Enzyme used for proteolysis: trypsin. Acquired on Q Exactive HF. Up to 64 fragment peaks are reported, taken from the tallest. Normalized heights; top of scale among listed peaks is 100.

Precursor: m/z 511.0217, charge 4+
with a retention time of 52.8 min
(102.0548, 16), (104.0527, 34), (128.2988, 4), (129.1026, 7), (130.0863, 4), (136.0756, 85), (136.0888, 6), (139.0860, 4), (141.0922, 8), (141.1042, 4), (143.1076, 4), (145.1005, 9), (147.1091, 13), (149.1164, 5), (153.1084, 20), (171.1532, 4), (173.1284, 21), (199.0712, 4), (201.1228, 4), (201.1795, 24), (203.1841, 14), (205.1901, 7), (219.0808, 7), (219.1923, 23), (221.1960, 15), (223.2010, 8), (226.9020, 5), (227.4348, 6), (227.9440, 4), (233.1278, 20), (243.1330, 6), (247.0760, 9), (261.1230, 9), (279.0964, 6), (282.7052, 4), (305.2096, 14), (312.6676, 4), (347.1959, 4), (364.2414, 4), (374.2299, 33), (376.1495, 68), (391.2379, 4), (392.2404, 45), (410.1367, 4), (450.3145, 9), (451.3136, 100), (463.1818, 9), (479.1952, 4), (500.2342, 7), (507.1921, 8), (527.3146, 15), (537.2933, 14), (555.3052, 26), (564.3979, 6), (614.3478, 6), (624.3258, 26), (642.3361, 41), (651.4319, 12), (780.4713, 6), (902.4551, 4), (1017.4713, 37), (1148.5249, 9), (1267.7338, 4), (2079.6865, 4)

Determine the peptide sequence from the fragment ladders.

A neutral mass of 2040.058 Da follows from the precursor at m/z 511.0217 with charge 4+.

y ions read from the C-terminal end; the starting point is water plus a proton (19.018):
y1 451.3136: +432.2958 = K(+304.21)
y2 564.3979: +113.0843 = L/I
y3 651.4319: +87.0340 = S
y4 780.4713: +129.0394 = E
Interval from the last y ion to the full peptide (MH+): 1260.59 = a gap (residues unknown)

The b ladder begins at 1.007 (a proton) and is read from the N-terminus:
b1 392.2404: +391.2331 = S with the terminal +304.21
b2 555.3052: +163.0648 = Y
b3 642.3361: +87.0309 = S
b5 902.4551: +260.1190 = a mass that would fit L/I + M(+15.99), or P + Y
b6 1017.4713: +115.0162 = D
b7 1148.5249: +131.0536 = M

Given the precursor mass, the b ion at 1148.5249 and the y ion at 780.4713 break bonds that are 113.08 apart: L/I

These steps get as far as [+304.2054]-SYS<260.1190>DMLESLK[+304.2054], leaving the gaps open. L stands for leucine or isoleucine, which have the same mass.

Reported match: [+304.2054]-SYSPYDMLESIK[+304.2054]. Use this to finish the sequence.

PY weighs 260.116, for the gap of 260.1190.
The whole peptide comes to 2040.070 Da, against 2040.058 measured.

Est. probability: 99%
Explained peaks: [(102.05, "imm E"), (104.05, "imm M"), (136.08, "imm Y"), (173.13, "int. SI-CO"), (201.12, "int. SI"), (233.13, "int. PY-CO"), (243.13, "int. LE"), (261.12, "int. PY"), (279.10, "int. YD"), (282.71, "y2²⁺"), (305.21, "cleaved tag"), (364.24, "a1"), (376.15, "int. PYD"), (392.24, "b1"), (410.14, "int. YDM"), (451.31, "y1"), (463.18, "int. SPYD"), (527.31, "a2"), (537.29, "b2-H2O"), (555.31, "b2"), (564.40, "y2"), (614.35, "a3"), (624.33, "b3-H2O"), (642.34, "b3"), (651.43, "y3"), (780.47, "y4"), (902.46, "b5"), (1017.47, "b6"), (1148.52, "b7")]